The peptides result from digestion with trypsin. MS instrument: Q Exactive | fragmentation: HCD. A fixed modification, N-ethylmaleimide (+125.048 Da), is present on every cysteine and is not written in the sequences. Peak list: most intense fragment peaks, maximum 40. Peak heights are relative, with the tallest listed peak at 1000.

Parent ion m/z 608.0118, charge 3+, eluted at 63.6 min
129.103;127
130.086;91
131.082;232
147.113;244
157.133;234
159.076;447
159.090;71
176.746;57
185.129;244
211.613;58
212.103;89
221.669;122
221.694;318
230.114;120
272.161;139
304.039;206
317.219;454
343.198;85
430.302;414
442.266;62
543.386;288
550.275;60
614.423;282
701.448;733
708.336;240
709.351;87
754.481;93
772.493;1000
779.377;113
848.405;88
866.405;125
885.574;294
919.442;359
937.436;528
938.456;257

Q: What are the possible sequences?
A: TGAGQHGVASALASALLGLK
Certainty: 99%
Alternatives: none close

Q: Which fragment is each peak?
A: 147.113 (y1), 317.219 (y3), 430.302 (y4), 543.386 (y5), 614.423 (y6), 701.448 (y7), 772.493 (y8), 885.574 (y9), 159.076 (b2), 230.114 (b3), 708.336 (b8), 779.377 (b9), 866.405 (b10), 937.436 (b11), 129.103 (y1-H2O), 130.086 (y1-NH3), 754.481 (y8-H2O), 212.103 (b3-H2O), 848.405 (b10-H2O), 919.442 (b11-H2O), 131.082 (a2), 157.133 (int(AL-CO)), 185.129 (int(AL)), 272.161 (int(SAL)), 343.198 (int(ASAL))